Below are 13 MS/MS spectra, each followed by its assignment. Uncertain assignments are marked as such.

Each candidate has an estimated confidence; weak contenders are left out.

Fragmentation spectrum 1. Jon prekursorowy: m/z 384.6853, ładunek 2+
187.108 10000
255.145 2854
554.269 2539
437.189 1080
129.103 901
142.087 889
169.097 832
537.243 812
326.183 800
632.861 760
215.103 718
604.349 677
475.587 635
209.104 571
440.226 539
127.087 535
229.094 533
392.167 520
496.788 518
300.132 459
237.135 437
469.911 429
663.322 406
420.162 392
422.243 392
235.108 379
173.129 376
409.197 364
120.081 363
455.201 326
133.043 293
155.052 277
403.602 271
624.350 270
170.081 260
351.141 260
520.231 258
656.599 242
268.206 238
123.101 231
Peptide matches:
1. DVNNAHV, 0.85
2. anything else, 0.15
Assigned peaks:
- a2, 187.108
- y2, 255.145
- y5, 554.269
- internal NNAH, 437.189
- y5-NH3, 537.243
- y3, 326.183
- b2, 215.103
- internal AH, 209.104
- y4, 440.226
- internal NN, 229.094
- internal NNA, 300.132
- y2-H2O, 237.135

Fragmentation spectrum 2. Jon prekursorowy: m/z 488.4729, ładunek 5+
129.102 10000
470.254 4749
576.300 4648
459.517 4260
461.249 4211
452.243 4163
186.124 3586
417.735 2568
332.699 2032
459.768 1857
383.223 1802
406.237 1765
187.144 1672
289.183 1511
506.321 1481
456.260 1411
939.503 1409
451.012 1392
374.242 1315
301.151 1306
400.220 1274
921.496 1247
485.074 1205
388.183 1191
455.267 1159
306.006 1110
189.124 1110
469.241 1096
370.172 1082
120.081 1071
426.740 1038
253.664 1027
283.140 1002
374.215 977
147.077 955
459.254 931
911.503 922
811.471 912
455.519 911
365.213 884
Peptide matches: unknown

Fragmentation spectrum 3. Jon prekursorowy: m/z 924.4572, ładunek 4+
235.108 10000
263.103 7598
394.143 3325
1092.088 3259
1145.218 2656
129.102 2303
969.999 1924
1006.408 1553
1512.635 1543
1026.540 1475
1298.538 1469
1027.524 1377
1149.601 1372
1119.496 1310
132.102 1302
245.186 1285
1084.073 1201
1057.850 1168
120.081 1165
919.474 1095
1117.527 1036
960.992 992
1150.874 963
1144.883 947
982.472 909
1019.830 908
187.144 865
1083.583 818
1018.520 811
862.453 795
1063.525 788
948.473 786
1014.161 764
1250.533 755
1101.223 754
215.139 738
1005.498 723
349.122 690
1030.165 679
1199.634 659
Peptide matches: no peptide assigned

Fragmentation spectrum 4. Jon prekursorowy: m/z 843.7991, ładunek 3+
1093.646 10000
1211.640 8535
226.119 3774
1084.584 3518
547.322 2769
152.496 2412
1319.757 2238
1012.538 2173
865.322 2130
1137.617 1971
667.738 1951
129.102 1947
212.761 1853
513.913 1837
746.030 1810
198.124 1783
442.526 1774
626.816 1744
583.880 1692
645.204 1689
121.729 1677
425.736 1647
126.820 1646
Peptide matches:
1. DALTRSLSPAAQPQPPPGLFQPKL, 0.60
2. anything else, 0.40
Assigned peaks:
- y10, 1093.646
- b12, 1211.640
- y10 2+, 547.322
- b10, 1012.538

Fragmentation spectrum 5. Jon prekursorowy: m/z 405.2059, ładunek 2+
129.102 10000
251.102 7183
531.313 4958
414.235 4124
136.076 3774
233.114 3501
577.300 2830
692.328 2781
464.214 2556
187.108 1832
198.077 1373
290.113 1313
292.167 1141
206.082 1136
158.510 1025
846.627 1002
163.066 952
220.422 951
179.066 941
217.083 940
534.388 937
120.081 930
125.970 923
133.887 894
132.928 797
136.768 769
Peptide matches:
1. DYKGLDV, 0.75
2. anything else, 0.25
Assigned peaks:
- a2, 251.102
- y5, 531.313
- internal KGLD, 414.235
- imm(Y), 136.076
- y2, 233.114
- b5, 577.300
- b6, 692.328
- b4, 464.214
- internal YK, 292.167

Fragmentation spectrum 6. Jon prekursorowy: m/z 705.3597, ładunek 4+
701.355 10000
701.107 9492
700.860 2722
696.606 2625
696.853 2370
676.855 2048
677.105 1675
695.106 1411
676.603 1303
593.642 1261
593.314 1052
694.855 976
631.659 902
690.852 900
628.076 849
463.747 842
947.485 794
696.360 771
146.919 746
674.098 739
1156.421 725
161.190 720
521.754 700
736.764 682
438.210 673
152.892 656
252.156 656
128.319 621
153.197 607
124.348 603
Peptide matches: no peptide assigned

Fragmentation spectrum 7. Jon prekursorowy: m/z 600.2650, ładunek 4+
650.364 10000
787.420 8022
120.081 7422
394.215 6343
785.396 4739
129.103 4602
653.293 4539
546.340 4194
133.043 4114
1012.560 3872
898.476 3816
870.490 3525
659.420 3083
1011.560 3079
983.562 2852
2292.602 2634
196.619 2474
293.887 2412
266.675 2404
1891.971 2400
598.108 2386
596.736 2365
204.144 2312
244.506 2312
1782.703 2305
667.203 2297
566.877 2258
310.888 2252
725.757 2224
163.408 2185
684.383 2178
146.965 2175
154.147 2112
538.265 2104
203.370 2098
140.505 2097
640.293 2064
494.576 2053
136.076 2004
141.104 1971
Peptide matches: unidentified

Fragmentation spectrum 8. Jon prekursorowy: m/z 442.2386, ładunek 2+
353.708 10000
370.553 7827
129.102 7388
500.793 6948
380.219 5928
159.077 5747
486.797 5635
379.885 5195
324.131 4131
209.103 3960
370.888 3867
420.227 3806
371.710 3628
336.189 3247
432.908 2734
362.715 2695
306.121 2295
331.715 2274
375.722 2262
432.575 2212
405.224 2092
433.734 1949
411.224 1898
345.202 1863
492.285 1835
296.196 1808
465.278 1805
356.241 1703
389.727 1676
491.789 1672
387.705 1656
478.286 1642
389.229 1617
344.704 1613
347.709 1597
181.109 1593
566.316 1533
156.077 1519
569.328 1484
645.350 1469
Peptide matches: not identified

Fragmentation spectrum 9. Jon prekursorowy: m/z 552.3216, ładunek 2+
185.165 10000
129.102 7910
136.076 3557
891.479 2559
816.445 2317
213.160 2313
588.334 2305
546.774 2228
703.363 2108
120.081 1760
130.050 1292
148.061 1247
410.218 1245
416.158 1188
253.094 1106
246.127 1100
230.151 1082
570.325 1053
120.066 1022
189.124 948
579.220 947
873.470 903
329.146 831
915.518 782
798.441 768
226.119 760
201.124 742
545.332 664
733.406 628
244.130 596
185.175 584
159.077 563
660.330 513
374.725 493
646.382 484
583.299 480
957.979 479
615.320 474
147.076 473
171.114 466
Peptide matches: none found

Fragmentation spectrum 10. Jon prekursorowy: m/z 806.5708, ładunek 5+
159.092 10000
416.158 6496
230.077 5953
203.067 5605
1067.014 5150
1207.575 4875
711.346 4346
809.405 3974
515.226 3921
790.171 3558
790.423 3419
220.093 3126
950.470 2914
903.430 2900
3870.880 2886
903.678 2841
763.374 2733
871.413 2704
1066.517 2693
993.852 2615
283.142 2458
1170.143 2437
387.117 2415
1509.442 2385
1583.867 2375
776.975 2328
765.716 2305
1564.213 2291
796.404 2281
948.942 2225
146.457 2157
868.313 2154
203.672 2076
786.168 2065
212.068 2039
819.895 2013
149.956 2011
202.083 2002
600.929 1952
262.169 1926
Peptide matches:
1. DNWVSLLQKHSNTSSPAHEPGQPQSLPHMAMSDSNNS, 0.60
2. anything else, 0.40
Assigned peaks:
- imm(W), 159.092
- b3, 416.158
- b2, 230.077
- y2-NH3, 203.067
- b19 2+ isotope, 1067.014
- b22 2+, 1207.575
- b19 3+, 711.346
- b4, 515.226
- y2, 220.093
- b19 2+, 1066.517
- internal PGQ, 283.142
- b2-H2O, 212.068
- a2, 202.083

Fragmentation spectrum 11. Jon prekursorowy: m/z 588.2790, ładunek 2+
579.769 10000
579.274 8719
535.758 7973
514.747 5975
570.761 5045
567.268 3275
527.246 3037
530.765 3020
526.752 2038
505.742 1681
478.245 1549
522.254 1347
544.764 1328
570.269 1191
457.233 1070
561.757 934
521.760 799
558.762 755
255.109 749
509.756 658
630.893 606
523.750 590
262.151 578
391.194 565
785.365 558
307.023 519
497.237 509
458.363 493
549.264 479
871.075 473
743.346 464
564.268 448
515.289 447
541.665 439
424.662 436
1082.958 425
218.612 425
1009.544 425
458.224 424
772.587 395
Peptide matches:
1. DRNENRERS, 0.75
2. anything else, 0.25
Assigned peaks:
- precursor-NH3 2+, 579.769
- precursor-H2O 2+, 579.274
- b8 2+, 535.758
- b8-NH3 2+, 527.246
- y8 2+, 530.765
- b8-H2O 2+, 526.752
- y8-NH3 2+, 522.254
- y8-H2O 2+, 521.760
- b2-NH3, 255.109
- y2, 262.151
- y3, 391.194
- b6, 785.365

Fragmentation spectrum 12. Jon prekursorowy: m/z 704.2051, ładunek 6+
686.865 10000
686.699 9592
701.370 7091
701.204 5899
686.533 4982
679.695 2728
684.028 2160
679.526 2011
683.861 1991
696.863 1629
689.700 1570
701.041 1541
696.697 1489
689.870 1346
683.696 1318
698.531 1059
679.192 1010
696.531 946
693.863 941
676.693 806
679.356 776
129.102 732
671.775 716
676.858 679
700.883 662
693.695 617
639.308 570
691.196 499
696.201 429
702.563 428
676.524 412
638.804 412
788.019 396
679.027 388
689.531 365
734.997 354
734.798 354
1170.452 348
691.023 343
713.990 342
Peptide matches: not identified

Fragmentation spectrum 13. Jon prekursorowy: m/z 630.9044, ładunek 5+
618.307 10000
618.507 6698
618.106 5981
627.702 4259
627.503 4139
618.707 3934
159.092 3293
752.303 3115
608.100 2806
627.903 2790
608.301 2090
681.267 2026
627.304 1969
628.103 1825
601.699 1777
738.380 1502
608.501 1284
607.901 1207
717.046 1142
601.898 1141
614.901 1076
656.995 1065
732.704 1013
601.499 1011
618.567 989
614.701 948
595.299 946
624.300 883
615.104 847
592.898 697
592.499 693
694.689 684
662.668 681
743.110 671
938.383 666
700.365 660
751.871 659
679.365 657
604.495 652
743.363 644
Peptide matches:
1. DRYMDAWNLVSRTYSSRIQRERSNM[+15.9949], 0.60
2. anything else, 0.40
Assigned peaks:
- precursor-CH4SO 5+ isotope, 618.307
- precursor-CH4SO 5+ 2nd isotope, 618.507
- precursor-CH4SO 5+, 618.106
- precursor-NH3 5+ isotope, 627.702
- precursor-NH3 5+, 627.503
- precursor-CH4SO 5+ 3rd isotope, 618.707
- imm(W), 159.092
- b6, 752.303
- y24 5+ isotope, 608.100
- precursor-NH3 5+ 2nd isotope, 627.903
- y24 5+ 2nd isotope, 608.301
- b5, 681.267
- precursor-H2O 5+, 627.304
- precursor-NH3 5+ 3rd isotope, 628.103
- y18 3+, 738.380
- y24 5+ 3rd isotope, 608.501
- y24 5+, 607.901
- y16 3+, 662.668
- b7, 938.383
- y17 3+, 700.365

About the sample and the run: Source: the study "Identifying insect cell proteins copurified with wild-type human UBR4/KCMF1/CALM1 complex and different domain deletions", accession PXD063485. Biological source: Trichoplusia ni. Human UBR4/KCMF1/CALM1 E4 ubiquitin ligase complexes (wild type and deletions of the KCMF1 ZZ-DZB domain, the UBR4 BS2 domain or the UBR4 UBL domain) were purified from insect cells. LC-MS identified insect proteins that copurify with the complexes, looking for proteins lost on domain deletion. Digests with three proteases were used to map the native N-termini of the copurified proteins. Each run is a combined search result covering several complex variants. The protein sample was treated with Asp-N for digestion. Fragmentation: HCD; instrument: Orbitrap Exploris 480.